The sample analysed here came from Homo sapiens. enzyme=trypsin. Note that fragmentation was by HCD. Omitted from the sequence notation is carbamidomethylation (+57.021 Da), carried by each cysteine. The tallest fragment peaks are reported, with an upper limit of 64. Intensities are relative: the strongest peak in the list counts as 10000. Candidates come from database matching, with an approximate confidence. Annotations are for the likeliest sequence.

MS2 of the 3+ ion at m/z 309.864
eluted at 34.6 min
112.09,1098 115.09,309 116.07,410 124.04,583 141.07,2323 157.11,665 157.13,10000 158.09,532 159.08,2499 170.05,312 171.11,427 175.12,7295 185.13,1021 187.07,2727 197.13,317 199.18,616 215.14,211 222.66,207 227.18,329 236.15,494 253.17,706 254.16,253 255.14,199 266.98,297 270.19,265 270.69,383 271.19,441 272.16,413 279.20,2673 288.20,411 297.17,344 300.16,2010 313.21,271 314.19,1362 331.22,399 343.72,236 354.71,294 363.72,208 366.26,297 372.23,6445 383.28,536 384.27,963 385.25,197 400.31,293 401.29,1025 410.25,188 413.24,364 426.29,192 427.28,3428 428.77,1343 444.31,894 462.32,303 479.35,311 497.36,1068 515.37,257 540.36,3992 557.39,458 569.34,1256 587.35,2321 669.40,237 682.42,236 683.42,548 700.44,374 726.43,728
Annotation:
- 157.13: a2
- 175.12: y1
- 372.23: y6^2+
- 540.36: y4-NH3
- 427.28: y3-NH3
- 187.07: internal-GE
- 279.20: y4^2+
- 159.08: internal-GE-CO
- 300.16: internal-LGE
- 314.19: y2-NH3
- 428.77: y7^2+
- 112.09: imm(R-NH3)
- 185.13: b2
- 444.31: y3
- 726.43: y6-NH3
- 157.11: y1-H2O
- 199.18: internal-LL-CO
- 383.28: internal-LLR
- 158.09: y1-NH3
- 557.39: y4
- 171.11: internal-LG
- 331.22: y2
- 270.69: y4-NH3^2+
- 413.24: internal-LGEL
- 227.18: internal-LL
- 313.21: y2-H2O
- 270.19: internal-LR
- 669.40: y5-NH3
- 343.72: y5^2+
- 363.72: y6-NH3^2+
- 222.66: y3^2+
Candidates, best first:
  ALGELLRR, 99%
Mods: none
Chemical formula: C40H74N14O11
Calculated mass: 926.5661 Da
Cleavages seen: 7 of 7
Protein match: Fanconi anemia group E protein (FANCE, Q9HB96)
Position in protein: 135-142
Protein's organism: Homo sapiens
Stretches of unproven order: none